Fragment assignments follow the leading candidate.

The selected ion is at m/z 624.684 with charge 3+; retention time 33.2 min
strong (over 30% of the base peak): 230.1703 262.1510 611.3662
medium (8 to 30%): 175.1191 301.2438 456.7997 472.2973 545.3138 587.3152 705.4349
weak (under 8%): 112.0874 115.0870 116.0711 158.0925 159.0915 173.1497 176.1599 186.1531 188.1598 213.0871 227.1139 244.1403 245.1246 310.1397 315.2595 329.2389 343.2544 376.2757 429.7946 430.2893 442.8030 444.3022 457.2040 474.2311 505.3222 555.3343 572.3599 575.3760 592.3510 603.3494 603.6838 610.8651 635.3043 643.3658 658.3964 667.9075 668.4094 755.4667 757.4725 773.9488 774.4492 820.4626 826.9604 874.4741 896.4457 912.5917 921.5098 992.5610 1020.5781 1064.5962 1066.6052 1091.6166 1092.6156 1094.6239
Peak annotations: 112.09 [Imm-R-17], 158.09 [y1-17], 175.12 [y1], 213.09 [internal PD], 230.17 [intact tag], 244.14 [y2-18], 245.12 [y2-17], 262.15 [y2], 310.14 [internal PPD], 315.26 [a1], 343.25 [b1], 444.30 [a2], 457.20 [y4-17], 472.30 [b2], 474.23 [y4], 555.33 [b3-64], 587.32 [y5], 603.35 [prec-64^3], 603.68 [prec-64^3 isotope], 635.30 [internal PPDIPD], 643.37 [b7^2], 896.45 [y8], 912.59 [b4-64]
Possible sequences: {"[+229.1629]-LEM[+15.9949]K[+229.1629]PPDIPDSR": "99%"}
Modified residues: a TMT 6/10/11-plex tag on the N-terminus, oxidation on M3 and a TMT 6/10/11-plex tag on K4; Explained intensity: 56%; Source protein: Titin (Ttn, A2ASS6); Protein's organism: Mus musculus

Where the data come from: Source species: Mus musculus. Conditions of this sample: strain: C57BL/6 background; material: tibialis anterior muscle; health: mixed: healthy and Duchenne muscular dystrophy models; time: 80 weeks of age; multiplexed genotypes: wild type, mdx, mdx52 (3 mice each); fraction: IEF fraction 48. Enzymatic digestion was performed using trypsin. Instrument and fragmentation method: Q Exactive, HCD.